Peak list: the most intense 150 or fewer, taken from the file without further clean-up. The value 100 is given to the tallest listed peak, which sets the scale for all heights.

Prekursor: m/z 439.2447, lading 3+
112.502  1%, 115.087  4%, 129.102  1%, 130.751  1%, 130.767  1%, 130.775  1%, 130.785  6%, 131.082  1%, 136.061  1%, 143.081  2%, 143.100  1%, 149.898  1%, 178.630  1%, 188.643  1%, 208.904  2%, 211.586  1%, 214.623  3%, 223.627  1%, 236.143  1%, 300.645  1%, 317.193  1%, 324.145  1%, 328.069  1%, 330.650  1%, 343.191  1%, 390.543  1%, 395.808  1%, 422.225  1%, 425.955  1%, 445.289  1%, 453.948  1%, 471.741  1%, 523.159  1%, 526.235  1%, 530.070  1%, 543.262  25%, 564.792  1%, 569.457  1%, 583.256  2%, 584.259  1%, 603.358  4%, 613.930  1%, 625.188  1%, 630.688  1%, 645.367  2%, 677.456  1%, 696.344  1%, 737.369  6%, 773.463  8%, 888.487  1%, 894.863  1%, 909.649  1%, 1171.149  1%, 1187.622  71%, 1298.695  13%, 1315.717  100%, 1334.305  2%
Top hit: RRDDGLSAAARK, 0.90
Elemental formula: C52H94N22O18
Calculated monoisotopic mass: 1314.7116 Da
Share of listed intensity explained: 52%
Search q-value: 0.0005
Organism: Homo sapiens
Order not shown by the fragments: R1-D3, S7-A8, A10-K12
Identified fragments: 129.102 [y1-H2O], 214.623 [b3(2+)], 300.645 [b5(2+)], 445.289 [y4], 471.741 [b9(2+)], 526.235 [b4-NH3], 543.262 [b4], 583.256 [b5-NH3], 584.259 [b5-NH3+i], 603.358 [y6], 696.344 [b6-NH3], 773.463 [y8], 888.487 [y9], 1315.717 [precursor]

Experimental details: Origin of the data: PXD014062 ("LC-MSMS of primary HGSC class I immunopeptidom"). The sample analysed here came from Homo sapiens. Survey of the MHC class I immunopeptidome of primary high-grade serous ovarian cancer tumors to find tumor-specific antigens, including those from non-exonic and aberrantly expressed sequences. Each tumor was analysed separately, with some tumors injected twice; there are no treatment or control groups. Sample details: material: ovarian tumor tissue; clinical group: high-grade serous ovarian carcinoma; extract: MHC class I immunoprecipitated peptides (W6/32). Digestion: none; peptides measured without protease treatment. Data acquired on Q Exactive HF.